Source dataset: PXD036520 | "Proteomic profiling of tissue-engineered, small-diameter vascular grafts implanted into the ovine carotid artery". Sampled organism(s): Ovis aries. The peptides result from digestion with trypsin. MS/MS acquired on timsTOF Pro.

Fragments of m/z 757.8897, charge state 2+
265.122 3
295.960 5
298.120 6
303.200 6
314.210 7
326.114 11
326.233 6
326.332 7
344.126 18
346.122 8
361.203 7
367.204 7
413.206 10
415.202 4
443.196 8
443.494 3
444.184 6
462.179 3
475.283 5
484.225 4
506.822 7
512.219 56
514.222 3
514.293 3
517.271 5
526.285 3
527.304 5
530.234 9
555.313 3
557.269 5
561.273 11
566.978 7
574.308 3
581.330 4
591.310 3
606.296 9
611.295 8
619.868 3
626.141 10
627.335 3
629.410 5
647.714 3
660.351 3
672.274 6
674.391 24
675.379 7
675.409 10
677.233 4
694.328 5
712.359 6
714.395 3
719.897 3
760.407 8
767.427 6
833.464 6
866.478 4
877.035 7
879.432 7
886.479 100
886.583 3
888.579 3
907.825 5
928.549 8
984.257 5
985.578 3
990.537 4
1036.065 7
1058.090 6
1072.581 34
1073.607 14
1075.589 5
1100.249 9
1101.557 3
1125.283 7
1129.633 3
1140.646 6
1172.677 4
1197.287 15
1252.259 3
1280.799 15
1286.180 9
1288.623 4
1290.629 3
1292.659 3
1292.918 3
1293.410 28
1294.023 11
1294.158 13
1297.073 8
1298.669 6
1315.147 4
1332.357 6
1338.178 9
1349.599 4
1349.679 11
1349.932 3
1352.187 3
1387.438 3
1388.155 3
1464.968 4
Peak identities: y7 (886.479), b5-H2O (512.219), y9 (1072.581), y5 (674.391), b3 (344.126), b3-H2O (326.114), int. PDSL (413.206), b5 (530.234), b4 (443.196), b6-H2O (611.295), int. SLL (314.210), y2 (361.203), a4 (415.202), int. PDSLL (526.285)
Match: C[Pyro-carbamidomethyl]TVVSVPDSLLWR, low
Observed mass: 1513.765 Da